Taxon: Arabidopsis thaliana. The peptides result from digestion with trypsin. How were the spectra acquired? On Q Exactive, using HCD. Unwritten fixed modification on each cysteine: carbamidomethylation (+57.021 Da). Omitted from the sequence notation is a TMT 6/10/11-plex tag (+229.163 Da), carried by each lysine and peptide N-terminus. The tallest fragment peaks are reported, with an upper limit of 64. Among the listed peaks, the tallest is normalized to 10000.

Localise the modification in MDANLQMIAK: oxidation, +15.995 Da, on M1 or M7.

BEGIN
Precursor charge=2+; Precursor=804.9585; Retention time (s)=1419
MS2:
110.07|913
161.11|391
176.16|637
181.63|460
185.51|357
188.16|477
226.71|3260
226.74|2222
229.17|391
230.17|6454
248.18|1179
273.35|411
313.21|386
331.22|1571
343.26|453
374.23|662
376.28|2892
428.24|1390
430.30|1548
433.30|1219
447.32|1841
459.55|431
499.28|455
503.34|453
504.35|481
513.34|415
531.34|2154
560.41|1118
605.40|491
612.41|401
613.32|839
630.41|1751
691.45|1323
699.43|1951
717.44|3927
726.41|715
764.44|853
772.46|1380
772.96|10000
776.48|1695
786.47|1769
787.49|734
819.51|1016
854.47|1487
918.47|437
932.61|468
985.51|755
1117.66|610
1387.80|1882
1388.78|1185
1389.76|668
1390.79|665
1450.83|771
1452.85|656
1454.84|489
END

The answer is M1, corresponding to M[Oxidation]DANLQMIAK. y4 at 691.45, y5 at 819.51 and y8 at 1117.66 will fit M1 but will not fit M7.

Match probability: 99%
Assigned peaks:
| m/z | ion |
|---|---|
| 772.96 | precursor-CH4SO^2 |
| 230.17 | tag ion |
| 376.28 | y1 |
| 447.32 | y2 |
| 430.30 | y2-NH3 |
| 854.47 | b6-CH4SO |
| 428.24 | b2-CH4SO |
| 691.45 | y4 |
| 560.41 | y3 |
| 819.51 | y5 |
| 613.32 | b4-CH4SO |
| 985.51 | b7-CH4SO |
| 726.41 | b5-CH4SO |
| 1117.66 | y8 |
| 932.61 | y6 |
| 499.28 | b3-CH4SO |
| 918.47 | b6 |